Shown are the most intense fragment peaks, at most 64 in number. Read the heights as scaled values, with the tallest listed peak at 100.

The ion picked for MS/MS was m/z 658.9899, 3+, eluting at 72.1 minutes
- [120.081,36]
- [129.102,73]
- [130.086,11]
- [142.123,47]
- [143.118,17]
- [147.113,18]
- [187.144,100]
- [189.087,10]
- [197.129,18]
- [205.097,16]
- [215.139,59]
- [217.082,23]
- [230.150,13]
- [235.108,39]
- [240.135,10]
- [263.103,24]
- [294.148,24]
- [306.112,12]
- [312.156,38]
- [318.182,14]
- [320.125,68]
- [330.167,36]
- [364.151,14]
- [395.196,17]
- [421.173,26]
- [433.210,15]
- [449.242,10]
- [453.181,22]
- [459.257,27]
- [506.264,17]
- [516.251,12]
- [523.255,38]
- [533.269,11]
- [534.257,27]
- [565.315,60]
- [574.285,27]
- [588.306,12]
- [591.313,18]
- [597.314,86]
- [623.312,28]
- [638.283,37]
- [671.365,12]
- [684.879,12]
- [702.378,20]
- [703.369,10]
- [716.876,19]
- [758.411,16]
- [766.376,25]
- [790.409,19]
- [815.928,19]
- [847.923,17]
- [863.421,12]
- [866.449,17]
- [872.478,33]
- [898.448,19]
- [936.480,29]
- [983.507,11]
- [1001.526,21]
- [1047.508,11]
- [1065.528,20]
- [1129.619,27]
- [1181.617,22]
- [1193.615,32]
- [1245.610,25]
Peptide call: ITDFGLC[Trioxidation]KEGIKDGATMK
Confidence: 30%
Assigned peaks:
- [120.081,36] <immonium F>
- [129.102,73] <y1-18>
- [130.086,11] <y1-17>
- [142.123,47] <?>
- [143.118,17] <?>
- [147.113,18] <y1>
- [187.144,100] <a2>
- [189.087,10] <?>
- [197.129,18] <b2-18>
- [205.097,16] <?>
- [215.139,59] <b2>
- [217.082,23] <?>
- [230.150,13] <?>
- [235.108,39] <?>
- [240.135,10] <?>
- [263.103,24] <?>
- [294.148,24] <?>
- [306.112,12] <?>
- [312.156,38] <b3-18>
- [318.182,14] <FGL internal>
- [320.125,68] <DFG internal>
- [330.167,36] <b3>
- [364.151,14] <TDF internal>
- [395.196,17] <?>
- [421.173,26] <TDFG internal>
- [433.210,15] <y4-17>
- [449.242,10] <?>
- [453.181,22] <?>
- [459.257,27] <?>
- [506.264,17] <a5>
- [516.251,12] <b5-18>
- [523.255,38] <?>
- [533.269,11] <?>
- [534.257,27] <b5>
- [565.315,60] <?>
- [574.285,27] <?>
- [588.306,12] <?>
- [591.313,18] <?>
- [597.314,86] <?>
- [623.312,28] <?>
- [638.283,37] <?>
- [671.365,12] <?>
- [684.879,12] <?>
- [702.378,20] <?>
- [703.369,10] <?>
- [716.876,19] <?>
- [758.411,16] <?>
- [766.376,25] <?>
- [790.409,19] <?>
- [815.928,19] <?>
- [847.923,17] <?>
- [863.421,12] <?>
- [866.449,17] <?>
- [872.478,33] <?>
- [898.448,19] <?>
- [936.480,29] <?>
- [983.507,11] <?>
- [1001.526,21] <?>
- [1047.508,11] <?>
- [1065.528,20] <?>
- [1129.619,27] <?>
- [1181.617,22] <?>
- [1193.615,32] <?>
- [1245.610,25] <?>

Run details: Source species: Homo sapiens. The study asks whether arginine methylation directly regulates AKT kinase activity and identifies PRMT5-mediated symmetric dimethylation of AKT1 at R391. For mass spectrometry, HA-AKT1 was expressed in HEK293T cells, immunoprecipitated, gel-purified and digested to map the methylation site. Experimental condition: strain: HEK293T; material: cells; genotype: HA-AKT1 overexpression; time: 48 h post transfection; extract: HA immunoprecipitation, AKT1 gel band. Digestion was done with trypsin. The fragmentation method was HCD, and the measurements were made on Orbitrap Fusion Lumos.